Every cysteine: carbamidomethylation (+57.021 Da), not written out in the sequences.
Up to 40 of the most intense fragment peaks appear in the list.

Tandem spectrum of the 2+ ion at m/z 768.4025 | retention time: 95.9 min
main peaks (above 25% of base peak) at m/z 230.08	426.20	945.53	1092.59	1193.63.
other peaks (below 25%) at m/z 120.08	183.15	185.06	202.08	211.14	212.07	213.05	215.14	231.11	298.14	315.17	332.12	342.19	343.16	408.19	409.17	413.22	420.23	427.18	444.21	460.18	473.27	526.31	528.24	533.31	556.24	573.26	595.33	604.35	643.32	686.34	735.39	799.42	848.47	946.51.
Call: DNITFPIMALCIK 99%
Molecular formula: C69H114N16O19S2
Calculated mass: 1534.7888 Da
Error: +1.1 ppm
Matched intensity: 88%
Measured neutral mass: 1534.790 Da
Residues the ladder does not order: D1-N2, C11-K13
Ion assignments:
420.23,y3
533.31,y4
604.35,y5
735.39,y6
848.47,y7
945.53,y8
473.27,y8^2+
1092.59,y9
1193.63,y10
230.08,b2
343.16,b3
444.21,b4
212.07,b2-H2O
213.05,b2-NH3
426.20,b4-H2O
427.18,b4-NH3
573.26,b5-H2O
202.08,a2
315.17,a3
183.15,internal-PI-CO
211.14,internal-PI
215.14,internal-IT
342.19,internal-PIM
413.22,internal-PIMA
526.31,internal-PIMAL
686.34,internal-PIMALC
120.08,imm. F

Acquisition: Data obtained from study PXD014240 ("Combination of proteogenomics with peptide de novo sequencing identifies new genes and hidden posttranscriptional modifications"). Organism: Sordaria macrospora. The sample: strain: R19027 (wild type); genotype: wild type; genome: PRJNA391581; material: mycelium; time: 7 days; medium: BMM liquid medium; method: trypsin digestion, pH 8. Peptides were generated by digestion with trypsin.